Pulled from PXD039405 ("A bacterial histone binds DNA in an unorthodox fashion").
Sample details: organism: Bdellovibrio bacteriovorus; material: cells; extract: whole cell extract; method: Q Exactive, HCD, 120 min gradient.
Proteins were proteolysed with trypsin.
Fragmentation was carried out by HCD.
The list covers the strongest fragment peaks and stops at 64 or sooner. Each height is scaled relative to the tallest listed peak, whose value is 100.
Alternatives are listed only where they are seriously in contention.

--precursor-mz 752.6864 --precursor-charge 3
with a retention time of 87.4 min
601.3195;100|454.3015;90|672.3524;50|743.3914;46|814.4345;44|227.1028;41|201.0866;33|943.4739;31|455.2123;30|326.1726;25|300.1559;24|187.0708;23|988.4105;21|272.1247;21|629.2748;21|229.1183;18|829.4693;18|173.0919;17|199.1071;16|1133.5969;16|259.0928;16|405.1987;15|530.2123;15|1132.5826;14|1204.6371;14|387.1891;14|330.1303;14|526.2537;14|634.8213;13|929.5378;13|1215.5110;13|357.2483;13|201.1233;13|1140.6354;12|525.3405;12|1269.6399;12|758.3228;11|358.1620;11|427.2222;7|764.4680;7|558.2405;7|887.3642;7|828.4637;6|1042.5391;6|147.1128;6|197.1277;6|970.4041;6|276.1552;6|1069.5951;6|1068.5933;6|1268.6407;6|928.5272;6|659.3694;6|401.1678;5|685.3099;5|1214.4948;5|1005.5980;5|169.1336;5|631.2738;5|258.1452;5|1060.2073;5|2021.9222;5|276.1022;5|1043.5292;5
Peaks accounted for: y1 +K 147.11; y2 +E 276.16; y3 +E 405.20; y5 +PV 601.32; y6 +A 672.35; y7 +A 743.39; y8 +A 814.43; y9 +E 943.47; y10 +V 1042.54; y12 +PE 1268.64; y12++ 634.82; b2 +AE 201.09; b3 +A 272.12; b4 +E 401.17; b5 +E 530.21; b6 +V 629.27; b7 +E 758.32; b8 +E 887.36; b9 +T 988.41; b11 +PE 1214.49; y2-H2O 258.15; y3-H2O 387.19; b9-H2O 970.40; a2 173.09; internal PV-CO 169.13; internal PV 197.13; internal TP 199.11; internal EV-CO 201.12; internal PE 227.10; internal EV 229.12; internal EE 259.09; internal PEV 326.17; internal EAE 330.13; internal EEV 358.16; internal TPEV 427.22; internal PEVE 455.21; internal PEVEA 526.25
Plausible peptides:
#1 AEAEEVEETPEVEAAAPVEEK [99%]
Mods: none; Elemental formula: C95H150N22O41; Calculated mass: 2255.0329 Da; Precursor error: +2.0 ppm; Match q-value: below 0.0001; Protein: Translation initiation factor IF-2 (infB, Q6MMS6); Organism: Bdellovibrio bacteriovorus; Order taken from the database: A1-E2, P10-E11, P17-V18
Probable second peptide in the scan: GEIAGM[Oxidation]VGM[Oxidation]VAPPLK [z=2] - b2 187.07; b3 300.16; y3 357.25; y4 454.30; y5 525.34; y8 828.46